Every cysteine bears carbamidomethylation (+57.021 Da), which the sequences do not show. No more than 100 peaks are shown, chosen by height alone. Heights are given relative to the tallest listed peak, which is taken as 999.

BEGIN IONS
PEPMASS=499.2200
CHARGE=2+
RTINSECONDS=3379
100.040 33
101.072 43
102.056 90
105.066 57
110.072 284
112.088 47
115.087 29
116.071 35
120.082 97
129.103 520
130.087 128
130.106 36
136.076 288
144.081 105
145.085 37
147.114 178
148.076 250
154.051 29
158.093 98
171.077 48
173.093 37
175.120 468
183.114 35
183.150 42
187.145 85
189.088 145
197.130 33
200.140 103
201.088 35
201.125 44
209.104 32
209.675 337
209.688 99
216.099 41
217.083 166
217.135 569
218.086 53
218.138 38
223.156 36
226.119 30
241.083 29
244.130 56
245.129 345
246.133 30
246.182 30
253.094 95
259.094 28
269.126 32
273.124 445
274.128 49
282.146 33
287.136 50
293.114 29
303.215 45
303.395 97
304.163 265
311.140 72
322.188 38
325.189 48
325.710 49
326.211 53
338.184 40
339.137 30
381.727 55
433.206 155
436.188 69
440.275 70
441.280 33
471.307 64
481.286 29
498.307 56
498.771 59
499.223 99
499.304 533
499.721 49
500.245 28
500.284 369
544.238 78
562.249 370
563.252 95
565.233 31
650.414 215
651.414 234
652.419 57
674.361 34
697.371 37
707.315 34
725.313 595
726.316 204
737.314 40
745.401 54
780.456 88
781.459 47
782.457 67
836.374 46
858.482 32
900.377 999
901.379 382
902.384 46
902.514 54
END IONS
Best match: TGNYEEQ(+0.98)R 70%; TGNEYEQ(+0.98)R 5%
The order of two neighbouring residues is in doubt.
Peak identities (top candidate): y5+ at 725.313, y1+ at 175.120, y4+ at 562.249, imm. Y at 136.076, y2+ at 304.163, y5+ M+1 at 726.316, y3+ at 433.206, y1-NH3+ at 158.093, y4+ M+1 at 563.252, imm. E at 102.056, y4-H2O+ at 544.238, b4+ at 436.188, y2-NH3+ at 287.136, imm. R-NH3 at 112.088, b5+ at 565.233

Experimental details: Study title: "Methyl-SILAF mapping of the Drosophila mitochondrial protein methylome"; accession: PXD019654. organism=Drosophila melanogaster. Digestion of the proteins employed trypsin. Fragmentation = HCD.